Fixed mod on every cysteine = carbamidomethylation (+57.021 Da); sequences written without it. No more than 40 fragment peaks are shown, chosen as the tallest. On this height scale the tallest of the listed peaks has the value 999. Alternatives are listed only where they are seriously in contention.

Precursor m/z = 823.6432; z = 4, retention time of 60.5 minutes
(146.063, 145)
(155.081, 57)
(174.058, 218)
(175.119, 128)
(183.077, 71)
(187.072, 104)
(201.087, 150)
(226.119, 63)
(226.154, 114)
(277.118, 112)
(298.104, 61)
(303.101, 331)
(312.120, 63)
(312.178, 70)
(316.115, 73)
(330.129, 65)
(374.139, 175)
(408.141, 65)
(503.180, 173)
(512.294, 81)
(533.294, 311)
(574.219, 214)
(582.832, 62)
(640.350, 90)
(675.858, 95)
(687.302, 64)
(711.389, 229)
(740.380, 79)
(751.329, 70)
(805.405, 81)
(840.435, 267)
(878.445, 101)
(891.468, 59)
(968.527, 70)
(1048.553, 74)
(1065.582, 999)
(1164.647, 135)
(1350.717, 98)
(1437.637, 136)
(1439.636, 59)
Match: [Acetyl]-MEAEALTNKYEDVFEEGEVPKEAQTVHR
Certainty: confident
Alternatives: none in contention
Mass error: +1.1 ppm; Bond coverage: 19 of 27; Protein match: Pyruvate carboxylase (MMYC01_202948, A0A175WCZ7); Measured neutral mass: 3290.544 Da
Peak assignments:
a(1)	146.063
b(1)	174.058
y(1)	175.119
int. EA-H2O	183.077
int. EG	187.072
int. EA	201.087
int. PK	226.154
int. FE	277.118
int. EEG-H2O	298.104
b(2)	303.101
int. EAE-H2O	312.120
y(2)	312.178
int. EEG	316.115
int. EAE	330.129
b(3)	374.139
int. YED	408.141
b(4)	503.180
y(4)	512.294
y(9)(2+)	533.294
b(5)	574.219
y(10)(2+)	582.832
y(5)	640.350
y(12)(2+)	675.858
b(6)	687.302
y(6)	711.389
y(13)(2+)	740.380
y(7)	840.435
y(15)(2+)	878.445
y(8)	968.527
y(9)-NH3	1048.553
y(9)	1065.582
y(10)	1164.647
y(12)	1350.717
b(12)	1437.637

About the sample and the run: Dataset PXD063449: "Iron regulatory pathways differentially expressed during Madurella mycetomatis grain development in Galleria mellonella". The analysed material came from Madurella mycetomatis. Conditions of this sample: strain: MM55; material: mycelia; treatment: iron limitation; time: 7 days; medium: iron-deplete yeast nitrogen base with glucose and glutamine, pH 6.5; extract: SDS lysate, FASP tryptic digest. Protease: trypsin. MS2 spectra: HCD, acquired on Q Exactive.